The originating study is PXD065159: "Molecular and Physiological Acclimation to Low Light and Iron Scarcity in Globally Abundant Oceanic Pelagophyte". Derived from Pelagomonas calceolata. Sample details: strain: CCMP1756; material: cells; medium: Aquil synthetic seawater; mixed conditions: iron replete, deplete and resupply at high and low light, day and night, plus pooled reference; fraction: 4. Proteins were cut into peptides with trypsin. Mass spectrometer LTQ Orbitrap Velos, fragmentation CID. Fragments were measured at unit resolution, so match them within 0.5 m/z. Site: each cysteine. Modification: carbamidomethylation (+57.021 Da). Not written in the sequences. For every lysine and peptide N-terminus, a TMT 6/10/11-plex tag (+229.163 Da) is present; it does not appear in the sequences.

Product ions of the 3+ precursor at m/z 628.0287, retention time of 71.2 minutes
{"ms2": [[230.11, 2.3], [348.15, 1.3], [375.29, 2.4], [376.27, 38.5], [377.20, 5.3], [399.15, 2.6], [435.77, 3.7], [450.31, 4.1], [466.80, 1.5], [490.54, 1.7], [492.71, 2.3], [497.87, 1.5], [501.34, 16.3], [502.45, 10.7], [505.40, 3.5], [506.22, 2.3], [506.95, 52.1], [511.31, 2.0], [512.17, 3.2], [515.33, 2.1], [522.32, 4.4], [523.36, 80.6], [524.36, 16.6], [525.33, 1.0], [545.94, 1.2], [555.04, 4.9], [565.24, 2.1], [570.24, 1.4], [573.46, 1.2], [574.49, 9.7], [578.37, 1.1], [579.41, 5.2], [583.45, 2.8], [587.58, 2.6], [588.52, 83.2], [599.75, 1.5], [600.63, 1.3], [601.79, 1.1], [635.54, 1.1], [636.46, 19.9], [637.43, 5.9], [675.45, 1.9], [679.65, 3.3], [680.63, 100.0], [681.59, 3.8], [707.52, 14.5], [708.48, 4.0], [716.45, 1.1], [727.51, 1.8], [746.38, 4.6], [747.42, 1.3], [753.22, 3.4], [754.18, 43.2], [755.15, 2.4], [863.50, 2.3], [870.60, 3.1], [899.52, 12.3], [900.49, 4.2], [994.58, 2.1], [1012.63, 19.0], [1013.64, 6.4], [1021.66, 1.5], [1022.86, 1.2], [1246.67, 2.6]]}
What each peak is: y1 +K (376.27) | y2 +F (523.36) | y3 +L (636.46) | y4 +A (707.52) | y5 +Y (870.60) | y5++ (435.77) | b3 +SAI (501.34) | b7 (899.52) | b7++ (450.31) | b8 +L (1012.63) | b8++ (506.95) | b9++ +Y (588.52) | b10 +A (1246.67) | b11++ +L (680.63) | b12++ +F (754.18) | y2-H2O (505.40) | b8-H2O (994.58) | b9-H2O++ (579.41) | y1 13C (377.20) | y2 13C (524.36) | y3 13C (637.43) | y4 13C (708.48) | b7 13C (900.49) | b8 13C (1013.64)
Call: SAIPEGDLYALFK
Chance of being right: 0.99
Mods: only the fixed ones | Elemental formula: C83[13C]8H142N16[15N]2O24 | Theoretical neutral mass: 1881.0653 Da | Share of listed intensity explained: 84% | Order not fixed by the main ion series: S1-I3, P4-D7